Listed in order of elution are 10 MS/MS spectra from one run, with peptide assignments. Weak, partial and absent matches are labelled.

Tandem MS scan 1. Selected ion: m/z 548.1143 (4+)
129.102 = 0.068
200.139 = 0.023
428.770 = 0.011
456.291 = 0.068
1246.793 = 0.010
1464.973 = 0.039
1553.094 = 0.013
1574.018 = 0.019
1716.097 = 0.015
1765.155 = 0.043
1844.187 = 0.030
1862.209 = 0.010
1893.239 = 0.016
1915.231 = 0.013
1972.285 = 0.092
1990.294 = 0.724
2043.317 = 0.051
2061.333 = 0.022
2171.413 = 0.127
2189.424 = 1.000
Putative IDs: {"AKPKTAKPKAAKPKKAAAKKK": "fairly high"}
Modifications: none
Molecular formula: C100H185N31O23
Mass error: +1.0 ppm
Bond coverage: 8 of 20
Labelled peaks:
129.102 = 0.068 = y1-H2O
200.139 = 0.023 = b2
428.770 = 0.011 = ?
456.291 = 0.068 = ?
1246.793 = 0.010 = ?
1464.973 = 0.039 = y14
1553.094 = 0.013 = ?
1574.018 = 0.019 = b15
1716.097 = 0.015 = b17
1765.155 = 0.043 = y17
1844.187 = 0.030 = ?
1862.209 = 0.010 = ?
1893.239 = 0.016 = y18
1915.231 = 0.013 = b19
1972.285 = 0.092 = y19-H2O
1990.294 = 0.724 = y19
2043.317 = 0.051 = b20
2061.333 = 0.022 = ?
2171.413 = 0.127 = ?
2189.424 = 1.000 = prec

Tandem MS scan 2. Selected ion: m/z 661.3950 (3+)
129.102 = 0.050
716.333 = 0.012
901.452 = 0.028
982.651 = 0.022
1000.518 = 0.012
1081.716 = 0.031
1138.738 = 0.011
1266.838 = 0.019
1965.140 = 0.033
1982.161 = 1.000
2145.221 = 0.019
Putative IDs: {"AKRTKKVGIVGKYGTRYG": "low"}
Labelled peaks:
129.102 = 0.050 = ?
716.333 = 0.012 = y6
901.452 = 0.028 = y8
982.651 = 0.022 = b9
1000.518 = 0.012 = y9
1081.716 = 0.031 = b10
1138.738 = 0.011 = b11
1266.838 = 0.019 = b12
1965.140 = 0.033 = ?
1982.161 = 1.000 = prec
2145.221 = 0.019 = ?

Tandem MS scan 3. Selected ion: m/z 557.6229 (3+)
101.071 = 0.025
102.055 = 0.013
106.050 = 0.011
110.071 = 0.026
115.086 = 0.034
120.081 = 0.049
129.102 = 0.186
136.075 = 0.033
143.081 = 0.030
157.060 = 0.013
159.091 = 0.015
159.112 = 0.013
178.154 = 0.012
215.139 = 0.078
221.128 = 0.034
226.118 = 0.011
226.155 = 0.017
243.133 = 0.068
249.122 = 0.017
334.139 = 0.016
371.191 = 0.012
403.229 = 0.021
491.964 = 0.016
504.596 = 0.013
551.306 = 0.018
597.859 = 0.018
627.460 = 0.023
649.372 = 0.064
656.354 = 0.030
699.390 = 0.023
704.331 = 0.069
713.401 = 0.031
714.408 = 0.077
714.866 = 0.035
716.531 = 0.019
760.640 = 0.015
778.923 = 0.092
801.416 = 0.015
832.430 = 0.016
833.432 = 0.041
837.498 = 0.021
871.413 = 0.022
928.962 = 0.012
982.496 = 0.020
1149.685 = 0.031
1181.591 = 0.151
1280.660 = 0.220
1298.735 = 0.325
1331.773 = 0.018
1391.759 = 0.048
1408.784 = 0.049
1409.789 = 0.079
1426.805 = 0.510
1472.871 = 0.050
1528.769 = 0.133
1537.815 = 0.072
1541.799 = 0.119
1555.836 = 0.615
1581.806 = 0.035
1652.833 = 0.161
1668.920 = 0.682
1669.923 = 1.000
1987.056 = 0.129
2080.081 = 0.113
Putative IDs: {"AATFVAQYTKQKWE": "fairly high"}
Modifications: none
Molecular formula: C78H115N19O22
Mass error: +0.3 ppm
Bond coverage: 5 of 13
Labelled peaks:
101.071 = 0.025 = immonium Q
102.055 = 0.013 = immonium E
106.050 = 0.011 = ?
110.071 = 0.026 = ?
115.086 = 0.034 = a2
120.081 = 0.049 = immonium F
129.102 = 0.186 = ?
136.075 = 0.033 = immonium Y
143.081 = 0.030 = b2
157.060 = 0.013 = ?
159.091 = 0.015 = immonium W
159.112 = 0.013 = ?
178.154 = 0.012 = ?
215.139 = 0.078 = ?
221.128 = 0.034 = ?
226.118 = 0.011 = b3-H2O
226.155 = 0.017 = ?
243.133 = 0.068 = ?
249.122 = 0.017 = ?
334.139 = 0.016 = y2
371.191 = 0.012 = ?
403.229 = 0.021 = ?
491.964 = 0.016 = ?
504.596 = 0.013 = ?
551.306 = 0.018 = ?
597.859 = 0.018 = ?
627.460 = 0.023 = ?
649.372 = 0.064 = ?
656.354 = 0.030 = ?
699.390 = 0.023 = ?
704.331 = 0.069 = ?
713.401 = 0.031 = ?
714.408 = 0.077 = ?
714.866 = 0.035 = ?
716.531 = 0.019 = ?
760.640 = 0.015 = ?
778.923 = 0.092 = ?
801.416 = 0.015 = y6-H2O
832.430 = 0.016 = ?
833.432 = 0.041 = ?
837.498 = 0.021 = ?
871.413 = 0.022 = ?
928.962 = 0.012 = ?
982.496 = 0.020 = y7
1149.685 = 0.031 = ?
1181.591 = 0.151 = y9
1280.660 = 0.220 = y10
1298.735 = 0.325 = ?
1331.773 = 0.018 = ?
1391.759 = 0.048 = ?
1408.784 = 0.049 = ?
1409.789 = 0.079 = ?
1426.805 = 0.510 = ?
1472.871 = 0.050 = ?
1528.769 = 0.133 = y12
1537.815 = 0.072 = ?
1541.799 = 0.119 = ?
1555.836 = 0.615 = ?
1581.806 = 0.035 = y13-H2O
1652.833 = 0.161 = ?
1668.920 = 0.682 = ?
1669.923 = 1.000 = ?
1987.056 = 0.129 = ?
2080.081 = 0.113 = ?
Apparently also in the isolation window: LEQPRIVKWDRDL (3+), giving 243.133 = b2; 371.191 = b3; 403.229 = y3; 704.331 = y5; 832.430 = y6

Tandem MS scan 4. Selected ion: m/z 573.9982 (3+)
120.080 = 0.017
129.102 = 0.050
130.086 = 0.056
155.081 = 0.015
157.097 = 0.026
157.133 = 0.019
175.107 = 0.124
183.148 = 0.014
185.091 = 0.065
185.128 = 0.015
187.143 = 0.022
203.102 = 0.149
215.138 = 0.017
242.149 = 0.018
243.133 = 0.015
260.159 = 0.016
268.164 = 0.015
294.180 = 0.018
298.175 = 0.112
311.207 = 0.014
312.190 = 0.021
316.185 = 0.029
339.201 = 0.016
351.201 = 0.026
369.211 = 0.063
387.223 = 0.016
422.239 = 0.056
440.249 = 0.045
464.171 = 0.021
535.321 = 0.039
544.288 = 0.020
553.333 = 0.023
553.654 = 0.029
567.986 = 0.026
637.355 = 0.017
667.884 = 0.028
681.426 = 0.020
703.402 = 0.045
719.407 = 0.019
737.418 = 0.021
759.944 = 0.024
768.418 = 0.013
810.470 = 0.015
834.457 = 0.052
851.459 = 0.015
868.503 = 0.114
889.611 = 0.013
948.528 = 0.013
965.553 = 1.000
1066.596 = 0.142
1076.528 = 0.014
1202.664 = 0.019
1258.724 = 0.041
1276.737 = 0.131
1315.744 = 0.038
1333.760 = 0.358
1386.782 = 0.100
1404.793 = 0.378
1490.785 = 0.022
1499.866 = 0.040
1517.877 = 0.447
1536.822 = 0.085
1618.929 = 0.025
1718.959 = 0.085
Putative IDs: {"TTLAGPLTPPVKHFQL": "high"}
Modifications: none
Molecular formula: C81H130N20O21
Mass error: +0.5 ppm
Bond coverage: 10 of 15
Labelled peaks:
120.080 = 0.017 = immonium F
129.102 = 0.050 = ?
130.086 = 0.056 = ?
155.081 = 0.015 = GP internal
157.097 = 0.026 = ?
157.133 = 0.019 = LA-CO internal
175.107 = 0.124 = a2
183.148 = 0.014 = ?
185.091 = 0.065 = b2-H2O
185.128 = 0.015 = LA internal
187.143 = 0.022 = TL-CO internal
203.102 = 0.149 = b2
215.138 = 0.017 = TL internal
242.149 = 0.018 = y2-H2O
243.133 = 0.015 = y2-NH3
260.159 = 0.016 = y2
268.164 = 0.015 = GPL internal
294.180 = 0.018 = PPV internal
298.175 = 0.112 = b3-H2O
311.207 = 0.014 = ?
312.190 = 0.021 = PLT internal
316.185 = 0.029 = b3
339.201 = 0.016 = LAGP internal
351.201 = 0.026 = ?
369.211 = 0.063 = b4-H2O
387.223 = 0.016 = b4
422.239 = 0.056 = ?
440.249 = 0.045 = ?
464.171 = 0.021 = ?
535.321 = 0.039 = ?
544.288 = 0.020 = y4
553.333 = 0.023 = ?
553.654 = 0.029 = ?
567.986 = 0.026 = ?
637.355 = 0.017 = ?
667.884 = 0.028 = ?
681.426 = 0.020 = ?
703.402 = 0.045 = ?
719.407 = 0.019 = ?
737.418 = 0.021 = b8-H2O
759.944 = 0.024 = ?
768.418 = 0.013 = ?
810.470 = 0.015 = ?
834.457 = 0.052 = ?
851.459 = 0.015 = ?
868.503 = 0.114 = y7
889.611 = 0.013 = ?
948.528 = 0.013 = y8-NH3
965.553 = 1.000 = y8
1066.596 = 0.142 = y9
1076.528 = 0.014 = ?
1202.664 = 0.019 = ?
1258.724 = 0.041 = y11-H2O
1276.737 = 0.131 = y11
1315.744 = 0.038 = y12-H2O
1333.760 = 0.358 = y12
1386.782 = 0.100 = y13-H2O
1404.793 = 0.378 = y13
1490.785 = 0.022 = ?
1499.866 = 0.040 = y14-H2O
1517.877 = 0.447 = y14
1536.822 = 0.085 = ?
1618.929 = 0.025 = y15
1718.959 = 0.085 = ?

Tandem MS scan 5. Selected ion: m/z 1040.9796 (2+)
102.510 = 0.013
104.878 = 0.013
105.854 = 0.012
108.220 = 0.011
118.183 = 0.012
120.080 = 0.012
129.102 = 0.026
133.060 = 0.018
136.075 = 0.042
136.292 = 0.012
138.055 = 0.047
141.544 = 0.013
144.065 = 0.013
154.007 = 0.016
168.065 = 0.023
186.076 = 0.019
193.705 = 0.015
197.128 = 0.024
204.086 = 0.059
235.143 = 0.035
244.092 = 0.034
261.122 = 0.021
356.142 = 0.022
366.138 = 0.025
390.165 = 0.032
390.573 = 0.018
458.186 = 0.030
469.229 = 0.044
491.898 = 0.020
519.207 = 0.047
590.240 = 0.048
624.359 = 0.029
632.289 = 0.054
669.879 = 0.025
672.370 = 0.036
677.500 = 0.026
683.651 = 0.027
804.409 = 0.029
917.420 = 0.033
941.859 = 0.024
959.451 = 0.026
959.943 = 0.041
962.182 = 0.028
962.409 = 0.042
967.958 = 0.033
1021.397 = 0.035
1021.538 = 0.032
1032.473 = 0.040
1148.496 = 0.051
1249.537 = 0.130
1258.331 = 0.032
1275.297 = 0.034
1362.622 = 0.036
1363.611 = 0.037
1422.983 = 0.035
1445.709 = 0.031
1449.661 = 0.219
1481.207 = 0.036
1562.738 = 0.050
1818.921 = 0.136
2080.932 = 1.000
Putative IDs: {"YPEEISLTWQREGEDQT": "high"}
Modifications: none
Molecular formula: C90H133N23O34
Mass error: +2.9 ppm
Bond coverage: 10 of 16
Labelled peaks:
102.510 = 0.013 = ?
104.878 = 0.013 = ?
105.854 = 0.012 = ?
108.220 = 0.011 = ?
118.183 = 0.012 = ?
120.080 = 0.012 = ?
129.102 = 0.026 = ?
133.060 = 0.018 = ?
136.075 = 0.042 = immonium Y
136.292 = 0.012 = ?
138.055 = 0.047 = ?
141.544 = 0.013 = ?
144.065 = 0.013 = ?
154.007 = 0.016 = ?
168.065 = 0.023 = ?
186.076 = 0.019 = ?
193.705 = 0.015 = ?
197.128 = 0.024 = ?
204.086 = 0.059 = ?
235.143 = 0.035 = ?
244.092 = 0.034 = ?
261.122 = 0.021 = b2
356.142 = 0.022 = PEE internal
366.138 = 0.025 = ?
390.165 = 0.032 = b3
390.573 = 0.018 = ?
458.186 = 0.030 = ?
469.229 = 0.044 = PEEI internal
491.898 = 0.020 = ?
519.207 = 0.047 = b4
590.240 = 0.048 = ?
624.359 = 0.029 = ?
632.289 = 0.054 = b5
669.879 = 0.025 = ?
672.370 = 0.036 = ?
677.500 = 0.026 = ?
683.651 = 0.027 = ?
804.409 = 0.029 = ?
917.420 = 0.033 = b15++
941.859 = 0.024 = ?
959.451 = 0.026 = y16++
959.943 = 0.041 = ?
962.182 = 0.028 = ?
962.409 = 0.042 = y8
967.958 = 0.033 = ?
1021.397 = 0.035 = ?
1021.538 = 0.032 = ?
1032.473 = 0.040 = prec-NH3++
1148.496 = 0.051 = y9
1249.537 = 0.130 = y10
1258.331 = 0.032 = ?
1275.297 = 0.034 = ?
1362.622 = 0.036 = y11
1363.611 = 0.037 = ?
1422.983 = 0.035 = ?
1445.709 = 0.031 = ?
1449.661 = 0.219 = y12
1481.207 = 0.036 = ?
1562.738 = 0.050 = y13
1818.921 = 0.136 = ?
2080.932 = 1.000 = prec

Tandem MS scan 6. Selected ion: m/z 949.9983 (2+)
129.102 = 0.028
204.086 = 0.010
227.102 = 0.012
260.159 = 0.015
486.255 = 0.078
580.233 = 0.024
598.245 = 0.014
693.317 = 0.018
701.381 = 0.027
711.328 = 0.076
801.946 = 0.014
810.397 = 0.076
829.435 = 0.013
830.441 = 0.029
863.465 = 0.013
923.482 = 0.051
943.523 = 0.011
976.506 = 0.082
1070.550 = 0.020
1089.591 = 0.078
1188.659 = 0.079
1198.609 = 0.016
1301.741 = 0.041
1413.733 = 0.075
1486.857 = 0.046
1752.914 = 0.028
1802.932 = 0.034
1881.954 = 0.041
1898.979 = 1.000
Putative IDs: {"[Gln->pyro-Glu]-QADDGKIVIFQSKPEIQ": "high"}
Modifications: cyclisation to pyroglutamate on the N-terminus
Molecular formula: C85H135N21O28
Mass error: +1.8 ppm
Bond coverage: 10 of 16
Labelled peaks:
129.102 = 0.028 = ?
204.086 = 0.010 = ?
227.102 = 0.012 = PE internal
260.159 = 0.015 = y2
486.255 = 0.078 = y4
580.233 = 0.024 = b6-H2O
598.245 = 0.014 = b6
693.317 = 0.018 = b7-H2O
701.381 = 0.027 = y6
711.328 = 0.076 = b7
801.946 = 0.014 = ?
810.397 = 0.076 = b8
829.435 = 0.013 = y7
830.441 = 0.029 = ?
863.465 = 0.013 = ?
923.482 = 0.051 = b9
943.523 = 0.011 = ?
976.506 = 0.082 = y8
1070.550 = 0.020 = b10
1089.591 = 0.078 = y9
1188.659 = 0.079 = y10
1198.609 = 0.016 = b11
1301.741 = 0.041 = y11
1413.733 = 0.075 = b13
1486.857 = 0.046 = y13
1752.914 = 0.028 = b16
1802.932 = 0.034 = ?
1881.954 = 0.041 = ?
1898.979 = 1.000 = prec

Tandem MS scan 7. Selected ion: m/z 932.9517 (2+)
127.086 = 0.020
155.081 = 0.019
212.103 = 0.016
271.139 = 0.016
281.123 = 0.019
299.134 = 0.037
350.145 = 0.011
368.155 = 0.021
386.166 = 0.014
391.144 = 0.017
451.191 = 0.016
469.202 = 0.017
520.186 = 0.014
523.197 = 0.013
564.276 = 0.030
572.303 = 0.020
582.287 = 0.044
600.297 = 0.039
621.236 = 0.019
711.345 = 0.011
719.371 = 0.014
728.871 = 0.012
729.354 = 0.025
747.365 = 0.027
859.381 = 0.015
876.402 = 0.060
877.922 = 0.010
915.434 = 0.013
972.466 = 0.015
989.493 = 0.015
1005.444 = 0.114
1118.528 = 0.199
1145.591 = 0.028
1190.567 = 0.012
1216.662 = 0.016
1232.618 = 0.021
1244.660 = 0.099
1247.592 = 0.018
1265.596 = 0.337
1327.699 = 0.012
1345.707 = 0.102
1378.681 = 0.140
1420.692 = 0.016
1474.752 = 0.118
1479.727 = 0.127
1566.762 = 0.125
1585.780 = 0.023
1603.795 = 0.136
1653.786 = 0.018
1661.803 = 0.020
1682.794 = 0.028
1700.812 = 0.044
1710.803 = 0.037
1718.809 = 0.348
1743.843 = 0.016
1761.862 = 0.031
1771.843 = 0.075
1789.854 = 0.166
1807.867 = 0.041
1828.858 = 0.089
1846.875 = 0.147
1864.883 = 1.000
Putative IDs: {"GPGSSTLFIERVTEEDAG": "high"}
Modifications: none
Molecular formula: C79H125N21O31
Mass error: +2.0 ppm
Bond coverage: 17 of 17
Labelled peaks:
127.086 = 0.020 = a2
155.081 = 0.019 = b2
212.103 = 0.016 = b3
271.139 = 0.016 = a4
281.123 = 0.019 = b4-H2O
299.134 = 0.037 = b4
350.145 = 0.011 = ?
368.155 = 0.021 = b5-H2O
386.166 = 0.014 = b5
391.144 = 0.017 = y4
451.191 = 0.016 = ?
469.202 = 0.017 = b6-H2O
520.186 = 0.014 = y5
523.197 = 0.013 = ?
564.276 = 0.030 = ?
572.303 = 0.020 = a7
582.287 = 0.044 = b7-H2O
600.297 = 0.039 = b7
621.236 = 0.019 = y6
711.345 = 0.011 = ?
719.371 = 0.014 = a8
728.871 = 0.012 = b14-H2O++
729.354 = 0.025 = b8-H2O
747.365 = 0.027 = b8
859.381 = 0.015 = y8-NH3
876.402 = 0.060 = y8
877.922 = 0.010 = ?
915.434 = 0.013 = ?
972.466 = 0.015 = ?
989.493 = 0.015 = b10
1005.444 = 0.114 = y9
1118.528 = 0.199 = y10
1145.591 = 0.028 = b11
1190.567 = 0.012 = ?
1216.662 = 0.016 = a12
1232.618 = 0.021 = ?
1244.660 = 0.099 = b12
1247.592 = 0.018 = y11-H2O
1265.596 = 0.337 = y11
1327.699 = 0.012 = b13-H2O
1345.707 = 0.102 = b13
1378.681 = 0.140 = y12
1420.692 = 0.016 = ?
1474.752 = 0.118 = b14
1479.727 = 0.127 = y13
1566.762 = 0.125 = y14
1585.780 = 0.023 = b15-H2O
1603.795 = 0.136 = b15
1653.786 = 0.018 = y15
1661.803 = 0.020 = ?
1682.794 = 0.028 = ?
1700.812 = 0.044 = b16-H2O
1710.803 = 0.037 = y16
1718.809 = 0.348 = b16
1743.843 = 0.016 = ?
1761.862 = 0.031 = a17
1771.843 = 0.075 = b17-H2O
1789.854 = 0.166 = b17
1807.867 = 0.041 = y17
1828.858 = 0.089 = ?
1846.875 = 0.147 = ?
1864.883 = 1.000 = prec

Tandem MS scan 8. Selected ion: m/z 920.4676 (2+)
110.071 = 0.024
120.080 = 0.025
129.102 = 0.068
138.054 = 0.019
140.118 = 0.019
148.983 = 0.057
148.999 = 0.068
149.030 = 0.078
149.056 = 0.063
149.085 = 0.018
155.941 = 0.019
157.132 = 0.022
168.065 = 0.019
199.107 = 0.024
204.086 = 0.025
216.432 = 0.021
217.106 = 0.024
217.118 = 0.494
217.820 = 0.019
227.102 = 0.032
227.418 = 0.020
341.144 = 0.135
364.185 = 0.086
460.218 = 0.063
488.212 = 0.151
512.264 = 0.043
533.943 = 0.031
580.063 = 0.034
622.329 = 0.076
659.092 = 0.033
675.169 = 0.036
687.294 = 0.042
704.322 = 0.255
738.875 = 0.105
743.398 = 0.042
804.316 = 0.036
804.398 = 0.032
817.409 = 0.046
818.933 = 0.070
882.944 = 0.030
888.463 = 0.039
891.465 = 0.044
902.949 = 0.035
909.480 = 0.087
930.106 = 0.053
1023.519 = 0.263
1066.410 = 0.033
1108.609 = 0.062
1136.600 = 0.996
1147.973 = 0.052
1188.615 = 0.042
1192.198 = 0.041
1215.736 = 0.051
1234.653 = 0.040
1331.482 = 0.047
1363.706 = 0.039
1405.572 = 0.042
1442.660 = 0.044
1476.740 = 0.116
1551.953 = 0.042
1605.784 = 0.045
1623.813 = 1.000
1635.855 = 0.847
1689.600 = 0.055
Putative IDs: {"LGSNHISSINLPENFPT": "fairly high"}
Modifications: none
Molecular formula: C81H126N22O27
Mass error: +2.4 ppm
Bond coverage: 6 of 16
Labelled peaks:
110.071 = 0.024 = immonium H
120.080 = 0.025 = immonium F
129.102 = 0.068 = ?
138.054 = 0.019 = ?
140.118 = 0.019 = ?
148.983 = 0.057 = ?
148.999 = 0.068 = ?
149.030 = 0.078 = ?
149.056 = 0.063 = ?
149.085 = 0.018 = ?
155.941 = 0.019 = ?
157.132 = 0.022 = ?
168.065 = 0.019 = ?
199.107 = 0.024 = y2-H2O
204.086 = 0.025 = ?
216.432 = 0.021 = ?
217.106 = 0.024 = ?
217.118 = 0.494 = y2
217.820 = 0.019 = ?
227.102 = 0.032 = PE internal
227.418 = 0.020 = ?
341.144 = 0.135 = PEN internal
364.185 = 0.086 = y3
460.218 = 0.063 = y4-H2O
488.212 = 0.151 = PENF internal
512.264 = 0.043 = b10++
533.943 = 0.031 = ?
580.063 = 0.034 = ?
622.329 = 0.076 = b6
659.092 = 0.033 = ?
675.169 = 0.036 = ?
687.294 = 0.042 = y6-NH3
704.322 = 0.255 = y6
738.875 = 0.105 = b14++
743.398 = 0.042 = ?
804.316 = 0.036 = ?
804.398 = 0.032 = ?
817.409 = 0.046 = y7
818.933 = 0.070 = ?
882.944 = 0.030 = ?
888.463 = 0.039 = ?
891.465 = 0.044 = b9-H2O
902.949 = 0.035 = ?
909.480 = 0.087 = b9
930.106 = 0.053 = ?
1023.519 = 0.263 = b10
1066.410 = 0.033 = ?
1108.609 = 0.062 = a11
1136.600 = 0.996 = b11
1147.973 = 0.052 = ?
1188.615 = 0.042 = ?
1192.198 = 0.041 = ?
1215.736 = 0.051 = ?
1234.653 = 0.040 = ?
1331.482 = 0.047 = ?
1363.706 = 0.039 = ?
1405.572 = 0.042 = ?
1442.660 = 0.044 = ?
1476.740 = 0.116 = b14
1551.953 = 0.042 = ?
1605.784 = 0.045 = b15-H2O
1623.813 = 1.000 = b15
1635.855 = 0.847 = ?
1689.600 = 0.055 = ?

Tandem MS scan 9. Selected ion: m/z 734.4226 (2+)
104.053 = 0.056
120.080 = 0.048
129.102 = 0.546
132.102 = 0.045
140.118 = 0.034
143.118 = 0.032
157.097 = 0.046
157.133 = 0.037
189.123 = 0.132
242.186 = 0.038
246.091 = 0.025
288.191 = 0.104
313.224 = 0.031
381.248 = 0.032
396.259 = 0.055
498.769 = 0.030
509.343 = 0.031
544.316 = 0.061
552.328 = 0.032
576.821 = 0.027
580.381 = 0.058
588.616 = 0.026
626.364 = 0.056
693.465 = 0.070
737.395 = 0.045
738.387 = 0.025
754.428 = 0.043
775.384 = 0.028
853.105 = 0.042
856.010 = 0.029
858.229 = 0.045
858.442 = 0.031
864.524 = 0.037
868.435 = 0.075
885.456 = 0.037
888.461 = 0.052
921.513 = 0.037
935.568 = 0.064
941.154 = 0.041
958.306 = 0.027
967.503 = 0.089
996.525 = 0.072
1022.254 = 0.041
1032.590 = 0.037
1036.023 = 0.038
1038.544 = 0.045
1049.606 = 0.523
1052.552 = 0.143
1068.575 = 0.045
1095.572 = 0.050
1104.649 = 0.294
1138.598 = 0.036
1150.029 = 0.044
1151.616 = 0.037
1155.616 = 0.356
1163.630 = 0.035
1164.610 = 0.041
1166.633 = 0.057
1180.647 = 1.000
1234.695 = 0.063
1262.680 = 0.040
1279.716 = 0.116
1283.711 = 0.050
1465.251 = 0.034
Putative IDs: {"ALKPGLIGNANMVGL": "high"}
Modifications: none
Molecular formula: C65H114N18O18S
Mass error: +1.9 ppm
Bond coverage: 10 of 14
Labelled peaks:
104.053 = 0.056 = immonium M
120.080 = 0.048 = ?
129.102 = 0.546 = VG-CO internal
132.102 = 0.045 = y1
140.118 = 0.034 = ?
143.118 = 0.032 = ?
157.097 = 0.046 = VG internal
157.133 = 0.037 = a2
189.123 = 0.132 = y2
242.186 = 0.038 = LK internal
246.091 = 0.025 = NM internal
288.191 = 0.104 = y3
313.224 = 0.031 = b3
381.248 = 0.032 = PGLI internal
396.259 = 0.055 = LKPG internal
498.769 = 0.030 = ?
509.343 = 0.031 = ?
544.316 = 0.061 = ?
552.328 = 0.032 = ?
576.821 = 0.027 = ?
580.381 = 0.058 = b6
588.616 = 0.026 = ?
626.364 = 0.056 = ?
693.465 = 0.070 = b7
737.395 = 0.045 = ?
738.387 = 0.025 = ?
754.428 = 0.043 = ?
775.384 = 0.028 = y8
853.105 = 0.042 = ?
856.010 = 0.029 = ?
858.229 = 0.045 = ?
858.442 = 0.031 = ?
864.524 = 0.037 = b9
868.435 = 0.075 = ?
885.456 = 0.037 = ?
888.461 = 0.052 = y9
921.513 = 0.037 = ?
935.568 = 0.064 = b10
941.154 = 0.041 = ?
958.306 = 0.027 = ?
967.503 = 0.089 = ?
996.525 = 0.072 = ?
1022.254 = 0.041 = ?
1032.590 = 0.037 = b11-NH3
1036.023 = 0.038 = ?
1038.544 = 0.045 = ?
1049.606 = 0.523 = b11
1052.552 = 0.143 = ?
1068.575 = 0.045 = ?
1095.572 = 0.050 = ?
1104.649 = 0.294 = ?
1138.598 = 0.036 = y12-NH3
1150.029 = 0.044 = ?
1151.616 = 0.037 = ?
1155.616 = 0.356 = y12
1163.630 = 0.035 = b12-NH3
1164.610 = 0.041 = ?
1166.633 = 0.057 = ?
1180.647 = 1.000 = b12
1234.695 = 0.063 = ?
1262.680 = 0.040 = b13-NH3
1279.716 = 0.116 = b13
1283.711 = 0.050 = y13
1465.251 = 0.034 = ?

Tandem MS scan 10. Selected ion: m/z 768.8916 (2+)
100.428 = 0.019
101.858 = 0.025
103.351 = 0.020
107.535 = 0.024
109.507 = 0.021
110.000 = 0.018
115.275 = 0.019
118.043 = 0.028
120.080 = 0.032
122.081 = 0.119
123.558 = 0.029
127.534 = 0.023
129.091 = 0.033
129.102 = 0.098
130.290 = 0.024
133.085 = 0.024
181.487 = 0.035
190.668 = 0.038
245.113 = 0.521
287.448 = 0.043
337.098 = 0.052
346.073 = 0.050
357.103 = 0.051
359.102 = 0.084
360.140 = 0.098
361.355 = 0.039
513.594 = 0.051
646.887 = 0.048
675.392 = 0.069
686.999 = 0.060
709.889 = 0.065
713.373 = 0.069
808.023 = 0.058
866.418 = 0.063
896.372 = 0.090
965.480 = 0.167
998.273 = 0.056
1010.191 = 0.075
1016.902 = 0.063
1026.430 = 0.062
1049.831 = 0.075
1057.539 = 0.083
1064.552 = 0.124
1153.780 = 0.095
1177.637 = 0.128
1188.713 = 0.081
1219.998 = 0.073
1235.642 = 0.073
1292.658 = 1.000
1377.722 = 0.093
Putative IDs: {"DFRAFQTVVLDPE": "fairly high"}
Modifications: none
Molecular formula: C70H105N17O22
Mass error: +4.3 ppm
Bond coverage: 5 of 12
Labelled peaks:
100.428 = 0.019 = ?
101.858 = 0.025 = ?
103.351 = 0.020 = ?
107.535 = 0.024 = ?
109.507 = 0.021 = ?
110.000 = 0.018 = ?
115.275 = 0.019 = ?
118.043 = 0.028 = ?
120.080 = 0.032 = immonium F
122.081 = 0.119 = ?
123.558 = 0.029 = ?
127.534 = 0.023 = ?
129.091 = 0.033 = ?
129.102 = 0.098 = ?
130.290 = 0.024 = ?
133.085 = 0.024 = ?
181.487 = 0.035 = ?
190.668 = 0.038 = ?
245.113 = 0.521 = y2
287.448 = 0.043 = ?
337.098 = 0.052 = ?
346.073 = 0.050 = ?
357.103 = 0.051 = ?
359.102 = 0.084 = ?
360.140 = 0.098 = y3
361.355 = 0.039 = ?
513.594 = 0.051 = ?
646.887 = 0.048 = ?
675.392 = 0.069 = ?
686.999 = 0.060 = ?
709.889 = 0.065 = ?
713.373 = 0.069 = ?
808.023 = 0.058 = ?
866.418 = 0.063 = b7
896.372 = 0.090 = ?
965.480 = 0.167 = b8
998.273 = 0.056 = ?
1010.191 = 0.075 = ?
1016.902 = 0.063 = ?
1026.430 = 0.062 = ?
1049.831 = 0.075 = ?
1057.539 = 0.083 = ?
1064.552 = 0.124 = b9
1153.780 = 0.095 = ?
1177.637 = 0.128 = b10
1188.713 = 0.081 = ?
1219.998 = 0.073 = ?
1235.642 = 0.073 = ?
1292.658 = 1.000 = b11
1377.722 = 0.093 = ?

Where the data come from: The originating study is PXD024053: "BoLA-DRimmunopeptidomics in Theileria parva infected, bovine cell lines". Origin (species): Bos taurus. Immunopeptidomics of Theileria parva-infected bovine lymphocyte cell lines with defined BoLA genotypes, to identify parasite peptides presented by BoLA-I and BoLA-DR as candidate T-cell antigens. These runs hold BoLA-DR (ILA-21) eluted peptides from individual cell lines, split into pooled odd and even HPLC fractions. Cell lysis, BoLA-I depletion then BoLA-DR immunoaffinity capture (ILA-21), acid elution, RP-HPLC fractionation with odd/even pooling; nanoLC-MS/MS on PepMap C18, HCD top20 on Orbitrap Fusion Lumos or Q Exactive HF-X. No protease was added before measurement.